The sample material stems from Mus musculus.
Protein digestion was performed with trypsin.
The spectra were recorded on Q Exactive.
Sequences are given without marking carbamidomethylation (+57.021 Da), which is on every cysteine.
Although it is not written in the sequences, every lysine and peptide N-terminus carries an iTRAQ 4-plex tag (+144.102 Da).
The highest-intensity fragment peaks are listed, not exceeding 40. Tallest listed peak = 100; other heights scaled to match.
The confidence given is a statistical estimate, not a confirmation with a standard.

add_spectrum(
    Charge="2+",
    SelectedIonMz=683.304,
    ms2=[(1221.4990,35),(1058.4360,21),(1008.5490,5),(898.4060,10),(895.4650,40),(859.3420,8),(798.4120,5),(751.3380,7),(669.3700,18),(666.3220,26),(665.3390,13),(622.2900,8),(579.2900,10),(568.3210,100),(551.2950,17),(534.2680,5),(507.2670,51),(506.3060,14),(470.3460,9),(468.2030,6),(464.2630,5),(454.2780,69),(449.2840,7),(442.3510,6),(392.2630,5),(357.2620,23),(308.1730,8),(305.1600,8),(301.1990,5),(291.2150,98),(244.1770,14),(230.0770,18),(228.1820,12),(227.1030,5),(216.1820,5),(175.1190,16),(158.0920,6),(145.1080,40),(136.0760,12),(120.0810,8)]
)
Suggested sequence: YCFEDGQFR
Estimated confidence: near certain
Mods: only the fixed ones
Theoretical neutral mass: 1364.5941 Da
Matched intensity: 27%
Source protein: Izumo sperm-egg fusion protein 2 (Izumo2, Q9DA16)
Residues whose order the peaks leave open: G6-F8
Fragment annotation:
  175.1190 y1 +R
  507.2670 y4 +GQF
  622.2900 y5 +D
  751.3380 y6 +E
  898.4060 y7 +F
  1058.4360 y8 +C
  308.1730 b1 +Y
  468.2030 b2 +C
  859.3420 b5 +FED
  158.0920 y1-NH3
  305.1600 y2-NH3
  120.0810 F immonium
  136.0760 Y immonium
  145.1080 whole tag